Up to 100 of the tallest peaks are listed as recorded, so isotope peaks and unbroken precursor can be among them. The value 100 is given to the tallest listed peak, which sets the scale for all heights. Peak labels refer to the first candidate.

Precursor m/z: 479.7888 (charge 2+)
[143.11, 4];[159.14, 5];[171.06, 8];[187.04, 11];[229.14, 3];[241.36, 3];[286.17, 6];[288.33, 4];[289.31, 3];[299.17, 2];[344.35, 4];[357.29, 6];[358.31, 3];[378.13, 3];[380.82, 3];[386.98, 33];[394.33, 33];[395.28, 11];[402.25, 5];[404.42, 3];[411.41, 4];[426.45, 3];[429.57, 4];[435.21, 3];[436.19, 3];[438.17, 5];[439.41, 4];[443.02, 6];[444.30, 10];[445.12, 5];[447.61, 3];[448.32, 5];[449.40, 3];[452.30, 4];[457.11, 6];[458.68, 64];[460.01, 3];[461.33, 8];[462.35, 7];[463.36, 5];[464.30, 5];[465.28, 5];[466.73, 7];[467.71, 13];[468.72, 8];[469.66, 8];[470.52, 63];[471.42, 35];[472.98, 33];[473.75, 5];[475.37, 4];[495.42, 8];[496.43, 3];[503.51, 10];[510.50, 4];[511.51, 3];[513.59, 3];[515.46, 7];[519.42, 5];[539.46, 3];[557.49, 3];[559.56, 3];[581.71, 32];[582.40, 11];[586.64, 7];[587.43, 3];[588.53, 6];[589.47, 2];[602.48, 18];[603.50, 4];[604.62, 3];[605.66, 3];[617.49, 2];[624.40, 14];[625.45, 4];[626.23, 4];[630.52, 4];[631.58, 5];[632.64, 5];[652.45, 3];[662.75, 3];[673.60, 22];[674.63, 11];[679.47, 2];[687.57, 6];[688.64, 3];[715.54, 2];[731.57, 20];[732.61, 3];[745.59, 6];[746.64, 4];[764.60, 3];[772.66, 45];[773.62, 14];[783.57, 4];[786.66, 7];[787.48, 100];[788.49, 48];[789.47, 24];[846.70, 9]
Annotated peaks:
288.33 y2
402.25 y3
515.46 y4
602.48 y5
673.60 y6
772.66 y7
386.98 y7^2+
187.04 b2
357.29 b4
444.30 b5
557.49 b6
539.46 b6-18
159.14 a2
470.52 p-18^2+
603.50 y5 M+1
674.63 y6 M+1
773.62 y7 M+1
Suggested sequence: SVVASLNLR
Posterior probability: 99%
Chemical formula: C41H75N13O13
Intensity explained: 26%
Cleavages seen: 6 of 8
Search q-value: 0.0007

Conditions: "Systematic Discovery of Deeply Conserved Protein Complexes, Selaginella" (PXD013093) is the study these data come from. The sample material stems from Selaginella moellendorffii. Sample details: run type: fraction series; material: green tissue; extract: native protein extract, size exclusion chromatography; fraction: SEC fraction 12. For digestion, trypsin was used. Mass spectrometer: Orbitrap Fusion Lumos. Fragment m/z values are accurate only to about 0.5.